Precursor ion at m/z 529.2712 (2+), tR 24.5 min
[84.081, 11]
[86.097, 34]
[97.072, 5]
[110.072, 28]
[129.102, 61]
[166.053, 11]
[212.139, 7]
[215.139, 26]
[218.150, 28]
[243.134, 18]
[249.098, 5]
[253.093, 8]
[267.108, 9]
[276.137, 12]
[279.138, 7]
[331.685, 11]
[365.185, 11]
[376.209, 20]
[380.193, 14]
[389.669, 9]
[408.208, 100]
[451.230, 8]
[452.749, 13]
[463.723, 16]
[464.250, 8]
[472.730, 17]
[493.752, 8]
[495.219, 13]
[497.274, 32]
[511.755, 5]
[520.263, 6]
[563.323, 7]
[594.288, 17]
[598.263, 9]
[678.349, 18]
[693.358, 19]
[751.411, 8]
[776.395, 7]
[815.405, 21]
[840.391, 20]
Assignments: immonium K-NH3 at 84.081, immonium L/I at 86.097, immonium H at 110.072, a2 at 215.139, y2 at 218.150, b2 at 243.134, internal EH-H2O at 249.098, internal HD at 253.093, internal EH at 267.108, internal M[Oxidation]K at 276.137, y3 at 365.185, y7-CH4SO++ at 376.209, b3 at 380.193, y7++ at 408.208, internal HDVV at 451.230, y8-H2O++ at 463.723, y4 at 464.250, y8++ at 472.730, b4 at 495.219, p-CH4SO++ at 497.274, p-H2O++ at 520.263, y5 at 563.323, b5 at 594.288, y6 at 678.349, b6 at 693.358, y7-CH4SO at 751.411, b7-CH4SO at 776.395, y7 at 815.405, b7 at 840.391
Candidate: IEHDVVM[Oxidation]KA (prob. 0.99)
Elemental formula: C45H76N12O15S
Bonds covered: 7 of 8
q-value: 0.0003
Observed mass: 1056.528 Da
Order not fixed by the main ion series: K8-A9

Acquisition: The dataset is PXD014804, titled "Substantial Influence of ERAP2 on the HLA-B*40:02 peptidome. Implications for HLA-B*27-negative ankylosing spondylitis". The sample material stems from Homo sapiens. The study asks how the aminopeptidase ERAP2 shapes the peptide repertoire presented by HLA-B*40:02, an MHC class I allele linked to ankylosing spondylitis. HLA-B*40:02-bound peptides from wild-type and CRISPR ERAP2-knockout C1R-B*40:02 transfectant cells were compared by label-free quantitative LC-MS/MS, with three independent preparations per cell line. The sample: strain: HMy2.C1R transfected with HLA-B*40:02; material: B lymphoblastoid cells; extract: HLA class I-bound peptides (W6/32 immunoaffinity, acid elution). Digestion protocol: none (no protease). Acquired on Q Exactive with HCD.